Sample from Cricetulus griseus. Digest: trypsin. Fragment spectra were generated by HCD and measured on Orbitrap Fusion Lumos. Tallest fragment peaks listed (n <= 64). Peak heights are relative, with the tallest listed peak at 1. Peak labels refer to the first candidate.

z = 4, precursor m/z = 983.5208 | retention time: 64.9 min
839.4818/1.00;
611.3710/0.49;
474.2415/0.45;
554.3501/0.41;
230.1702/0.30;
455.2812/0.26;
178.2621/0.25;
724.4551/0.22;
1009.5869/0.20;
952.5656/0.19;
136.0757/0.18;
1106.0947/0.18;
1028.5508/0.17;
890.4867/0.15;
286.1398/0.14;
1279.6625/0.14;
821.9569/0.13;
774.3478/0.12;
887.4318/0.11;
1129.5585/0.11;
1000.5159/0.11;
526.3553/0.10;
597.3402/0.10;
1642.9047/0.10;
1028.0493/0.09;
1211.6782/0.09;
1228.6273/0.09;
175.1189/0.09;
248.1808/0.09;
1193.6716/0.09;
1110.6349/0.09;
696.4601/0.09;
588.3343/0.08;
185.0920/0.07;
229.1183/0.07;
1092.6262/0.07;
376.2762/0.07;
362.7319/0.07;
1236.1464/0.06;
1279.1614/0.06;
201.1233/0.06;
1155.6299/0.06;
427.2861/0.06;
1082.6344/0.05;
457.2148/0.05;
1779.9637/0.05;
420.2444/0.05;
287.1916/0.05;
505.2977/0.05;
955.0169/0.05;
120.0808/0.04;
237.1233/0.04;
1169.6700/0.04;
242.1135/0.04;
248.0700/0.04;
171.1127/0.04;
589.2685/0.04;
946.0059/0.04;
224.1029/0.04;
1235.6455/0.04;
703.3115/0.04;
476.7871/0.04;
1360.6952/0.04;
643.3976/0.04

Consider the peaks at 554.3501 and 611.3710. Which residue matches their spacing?
The gap equals 57.0209 and corresponds to glycine (G), which has a residue mass of 57.0215.

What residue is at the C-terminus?
Arginine (R)

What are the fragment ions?
175.1189: y1
474.2415: y4
589.2685: y5
703.3115: y6
774.3478: y7
887.4318: y8
1000.5159: y9
1129.5585: y10
1228.6273: y11
1642.9047: y13
821.9569: y13^2+
1779.9637: y14
890.4867: y14^2+
1028.0493: y16^2+
1106.0947: y18^2+
1155.6299: y19^2+
1235.6455: y20^2+
1279.1614: y21^2+
1360.6952: y22^2+
287.1916: b1
455.2812: b3
554.3501: b4
611.3710: b5
724.4551: b6
839.4818: b7
952.5656: b8
1009.5869: b9
1110.6349: b10
1211.6782: b11
457.2148: y4-NH3
946.0059: y15-NH3^2+
1092.6262: b10-H2O
1193.6716: b11-H2O
427.2861: a3
526.3553: a4
696.4601: a6
1082.6344: a10
171.1127: int AV
201.1233: int ID-CO
229.1183: int ID
248.0700: int SC[Carbamidomethyl]
286.1398: int GID
643.3976: int GK[TMT6plex]VE
120.0808: Imm-F
136.0757: Imm-Y
230.1702: intact tag
1028.5508: y16^2+ isotope
1236.1464: y20^2+ isotope
1279.6625: y21^2+ isotope

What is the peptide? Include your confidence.
[TMT6plex]-GPAVGIDLGTTYSC[Carbamidomethyl]VGVFQHGK[TMT6plex]VEIIANDQGNR
Reliability: 99%

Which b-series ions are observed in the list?
b1, b3, b4, b5, b6, b7, b8, b9, b10 and b11.